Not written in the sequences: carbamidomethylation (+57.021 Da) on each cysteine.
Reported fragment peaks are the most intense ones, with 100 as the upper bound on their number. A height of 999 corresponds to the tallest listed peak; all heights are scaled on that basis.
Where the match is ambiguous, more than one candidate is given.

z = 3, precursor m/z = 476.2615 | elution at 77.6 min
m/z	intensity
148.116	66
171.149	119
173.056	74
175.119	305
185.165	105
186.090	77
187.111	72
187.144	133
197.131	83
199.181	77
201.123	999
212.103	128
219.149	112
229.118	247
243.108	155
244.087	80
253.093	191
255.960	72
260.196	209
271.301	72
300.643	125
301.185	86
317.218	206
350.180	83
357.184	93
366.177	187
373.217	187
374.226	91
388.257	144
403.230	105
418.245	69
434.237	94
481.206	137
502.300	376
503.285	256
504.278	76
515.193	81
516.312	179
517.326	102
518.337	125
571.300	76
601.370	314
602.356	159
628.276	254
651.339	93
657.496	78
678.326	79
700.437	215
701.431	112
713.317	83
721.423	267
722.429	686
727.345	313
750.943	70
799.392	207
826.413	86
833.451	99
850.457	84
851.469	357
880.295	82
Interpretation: IDHN(+0.98)FVVVNAGLK
Posterior probability: 99%
Not ruled out: none in contention
PTMs: deamidation on N4
Calculated monoisotopic mass: 1425.7616 Da
Matched intensity: 41%
Bonds covered: 10 of 12
From protein: 30S ribosomal protein S1 (rpsA, Q1LQG8)
Position in protein: 36-48
Measured neutral mass: 1425.763 Da
Peak annotations:
| m/z | ion |
|---|---|
| 201.12 | a2 |
| 229.12 | b2 |
| 243.11 | internal NAG |
| 260.20 | y2 |
| 301.19 | y6^2+ |
| 317.22 | y3 |
| 366.18 | b3 |
| 388.26 | y4 |
| 481.21 | b4 |
| 502.30 | y5 |
| 515.19 | internal DHN(+0.98)F |
| 601.37 | y6 |
| 628.28 | b5 |
| 700.44 | y7 |
| 727.35 | b6 |
| 826.41 | b7 |

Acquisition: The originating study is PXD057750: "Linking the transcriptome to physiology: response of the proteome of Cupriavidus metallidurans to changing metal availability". The sample analysed here came from Cupriavidus metallidurans CH34. Cleaved with trypsin. Tandem mass spectra were obtained on Orbitrap Exploris 480 by means of HCD fragmentation.